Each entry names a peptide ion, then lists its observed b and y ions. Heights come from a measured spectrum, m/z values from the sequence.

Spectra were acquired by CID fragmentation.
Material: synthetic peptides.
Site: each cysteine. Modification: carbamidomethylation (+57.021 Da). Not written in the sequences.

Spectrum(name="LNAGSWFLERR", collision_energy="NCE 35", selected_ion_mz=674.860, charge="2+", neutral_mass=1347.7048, mz=[228.134,299.171,331.220,356.193,443.225,453.751,460.263,497.267,525.778,561.296,573.347,587.804,618.318,629.304,720.415,776.373,889.457,906.494,993.526,1018.499,1050.548,1121.585,1174.600], intensity=[0.22,0.08,0.93,0.04,0.25,0.21,0.08,0.15,0.25,0.66,0.10,0.03,0.34,0.12,0.13,0.05,1.00,0.15,0.04,0.24,0.05,0.05,0.60], ann=["b2","b3","y2","b4","b5","y6++","y3","y7++","y8++","y9++","y4","b10++","y10++","b6","y5","b7","b8","y6","y7","b9","y8","y9","b10"])

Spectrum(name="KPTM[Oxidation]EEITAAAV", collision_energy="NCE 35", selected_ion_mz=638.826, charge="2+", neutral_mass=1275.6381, mz=[189.123,260.160,331.198,432.245,473.731,474.238,509.250,545.329,580.287,603.281,674.372,732.323,803.415,845.407,946.455,1017.492,1088.529,1159.566], intensity=[0.02,0.02,0.01,0.03,0.01,0.02,0.06,0.52,1.00,0.04,0.01,0.02,0.02,0.07,0.05,0.08,0.20,0.02], ann=["y2","y3","y4","y5","b8++","b4","b9++","y6","b11++","b5","y7","b6","y8","b7","b8","b9","b10","b11"])

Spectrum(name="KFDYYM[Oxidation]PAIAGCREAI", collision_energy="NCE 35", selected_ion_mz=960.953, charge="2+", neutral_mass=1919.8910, mz=[391.198,554.261,648.313,705.335,717.324,776.372,795.366,859.887,864.360,889.456,895.405,896.905,1032.450,1057.546,1145.534,1204.581,1216.571,1367.645,1530.708,1645.735], intensity=[0.15,0.04,0.04,0.26,0.11,0.52,0.07,0.19,0.22,0.15,0.26,0.15,0.04,1.00,0.15,0.22,0.07,0.11,0.19,0.07], ann=["b3","b4","y5","y6","b5","y7","b13++","b14++","b6","y8","b15++","y15++","b8","y10","b9","y11","b10","y12","y13","y14"])

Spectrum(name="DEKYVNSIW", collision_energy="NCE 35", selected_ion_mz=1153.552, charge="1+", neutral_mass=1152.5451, mz=[373.172,519.256,536.235,618.325,635.304,749.346,781.388,836.378,909.483,949.463,1038.526], intensity=[0.04,0.02,0.13,0.03,0.28,0.13,0.04,0.13,0.15,1.00,0.33], ann=["b3","y4","b4","y5","b5","b6","y6","b7","y7","b8","y8"])

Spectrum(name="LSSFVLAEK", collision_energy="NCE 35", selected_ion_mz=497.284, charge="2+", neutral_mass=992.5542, mz=[147.113,201.123,276.155,347.193,397.226,435.224,440.742,460.277,534.292,559.345,647.376,706.413,718.413,793.445,847.456,880.477], intensity=[0.02,0.29,0.05,0.17,0.10,0.05,0.07,0.22,0.07,0.24,0.09,0.17,0.05,1.00,0.05,0.17], ann=["y1","b2","y2","y3","y7++","b4","y8++","y4","b5","y5","b6","y6","b7","y7","b8","y8"])

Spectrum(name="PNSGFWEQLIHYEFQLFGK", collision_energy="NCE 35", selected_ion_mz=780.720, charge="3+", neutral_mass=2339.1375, mz=[299.135,351.203,464.287,503.225,584.793,592.345,641.335,655.320,689.304,697.877,736.852,739.414,761.906,801.373,818.347,826.428,868.456,874.907,919.467,938.936,946.405,993.001,995.478,1021.512,1031.520,1059.489,1065.028,1069.013,1097.523,1122.050,1168.579,1172.573,1281.663,1601.738], intensity=[0.04,0.03,0.02,0.03,0.23,0.03,0.06,0.08,0.04,0.04,0.05,0.08,0.19,0.04,0.05,0.17,0.09,0.01,0.50,0.08,0.04,0.17,0.09,0.36,0.19,0.06,1.00,0.01,0.03,0.35,0.16,0.05,0.04,0.01], ann=["b3","y3","y4","b5","y9++","y5","y10++","b11++","b6","y11++","b12++","y6","y12++","b13++","b7","y13++","y7","b14++","y14++","b15++","b8","y15++","b16++","y16++","y8","b9","y17++","b17++","b18++","y18++","y9","b10","y10","b13"])

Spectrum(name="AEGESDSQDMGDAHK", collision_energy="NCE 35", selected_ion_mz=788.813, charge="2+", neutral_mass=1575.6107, mz=[258.108,284.172,355.209,387.151,470.236,474.183,527.257,552.225,589.210,595.741,658.298,660.262,676.242,688.773,715.760,753.294,773.325,804.301,901.383,919.328,988.415,1050.368,1103.442,1107.390,1190.474,1222.417,1293.454,1376.538,1430.512], intensity=[0.03,0.02,0.16,0.06,0.03,0.02,0.24,0.02,0.12,0.10,0.60,0.07,0.04,1.00,0.04,0.09,0.36,0.05,0.17,0.33,0.44,0.11,0.21,0.01,0.46,0.11,0.06,0.07,0.07], ann=["b3","y2","y3","b4","y4","b5","y5","y10++","b6","y11++","y6","y12++","b7","y13++","b14++","y14++","y7","b8","y8","b9","y9","b10","y10","b11","y11","b12","b13","y13","b14"])

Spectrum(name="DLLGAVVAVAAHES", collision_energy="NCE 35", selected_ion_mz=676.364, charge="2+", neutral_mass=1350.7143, mz=[229.118,235.092,342.202,342.669,372.151,392.203,399.224,443.188,470.261,514.226,559.322,562.309,569.329,613.294,618.851,623.843,668.398,684.331,739.435,783.400,838.503,882.468,909.540,953.505,980.578,1010.527,1117.636,1123.611,1246.679], intensity=[0.09,0.05,0.09,0.01,0.46,0.01,0.04,0.48,0.25,1.00,0.26,0.19,0.46,0.54,0.14,0.46,0.56,0.22,0.51,0.56,0.85,0.39,0.73,0.04,0.50,0.30,0.52,0.09,0.02], ann=["b2","y2","b3","y7++","y3","y8++","b4","y4","b5","y5","b12++","y12++","b6","y6","y13++","b13++","b7","y7","b8","y8","b9","y9","b10","y10","b11","y11","b12","y12","b13"])